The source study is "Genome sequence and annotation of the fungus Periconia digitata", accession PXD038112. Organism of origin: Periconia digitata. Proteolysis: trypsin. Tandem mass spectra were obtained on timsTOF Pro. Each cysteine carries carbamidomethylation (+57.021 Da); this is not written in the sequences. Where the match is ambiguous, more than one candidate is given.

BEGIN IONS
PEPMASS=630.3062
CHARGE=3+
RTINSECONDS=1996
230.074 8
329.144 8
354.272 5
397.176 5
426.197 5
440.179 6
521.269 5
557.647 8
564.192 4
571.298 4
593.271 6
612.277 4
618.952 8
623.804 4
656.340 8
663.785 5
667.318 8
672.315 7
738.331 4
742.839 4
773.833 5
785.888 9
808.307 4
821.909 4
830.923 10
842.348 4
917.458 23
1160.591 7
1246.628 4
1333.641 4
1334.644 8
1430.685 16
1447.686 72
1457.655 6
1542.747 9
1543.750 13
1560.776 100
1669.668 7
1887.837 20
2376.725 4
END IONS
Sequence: DNVLNSSEINFLCVHK (0.90)
Chemical formula: C81H129N23O27S
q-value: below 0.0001
Protein match: Glycylpeptide N-tetradecanoyltransferase (PDIGIT_LOCUS9953, A0A9W4XWZ9)
Residues: 274-289
Observed mass: 1887.897 Da
Fragment assignments:
| m/z | ion |
|---|---|
| 230.074 | b2 |
| 329.144 | b3 |
| 571.298 | y9-H2O^2 |
| 623.804 | y10^2 |
| 656.340 | y5 |
| 667.318 | y11^2 |
| 821.909 | y14-NH3^2 |
| 842.348 | b8-NH3 |
| 917.458 | y7 |
| 1246.628 | y10 |
| 1333.641 | y11 |
| 1430.685 | y12-NH3 |
| 1447.686 | y12 |
| 1542.747 | y13-H2O |
| 1543.750 | y13-NH3 |
| 1560.776 | y13 |